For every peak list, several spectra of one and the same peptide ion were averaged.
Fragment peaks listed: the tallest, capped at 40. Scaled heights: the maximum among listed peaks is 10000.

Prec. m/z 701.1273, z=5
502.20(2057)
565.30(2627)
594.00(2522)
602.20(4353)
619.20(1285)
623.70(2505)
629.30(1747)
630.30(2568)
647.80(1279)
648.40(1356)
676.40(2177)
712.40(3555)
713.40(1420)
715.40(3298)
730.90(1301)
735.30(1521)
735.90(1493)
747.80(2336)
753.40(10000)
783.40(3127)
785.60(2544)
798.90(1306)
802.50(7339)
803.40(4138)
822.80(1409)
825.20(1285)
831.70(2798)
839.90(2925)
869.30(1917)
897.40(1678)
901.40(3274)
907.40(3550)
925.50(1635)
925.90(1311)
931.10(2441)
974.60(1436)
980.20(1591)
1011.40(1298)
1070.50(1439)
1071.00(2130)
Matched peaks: 753.40 b21³⁺, 802.50 b22³⁺, 712.40 y6, 907.40 b25³⁺, 715.40 y19³⁺ or b20³⁺, 783.40 y7, 565.30 y5, 630.30 b6, 594.00 b11²⁺, 629.30 b12²⁺, 897.40 y8, 713.40 y6 isotope, 1011.40 y9
Top candidate: AKDEADEKDAIATVNKQEDANFSNNAM(ox)AEAFK
Confidence: 0.90
PTMs: oxidation on M27 | Calculated monoisotopic mass: 3500.6002 Da | Intensity explained: 45%

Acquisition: The sample material stems from Escherichia coli. Fragmented by CID. Fragment masses are of low resolution, good to about 0.5 m/z.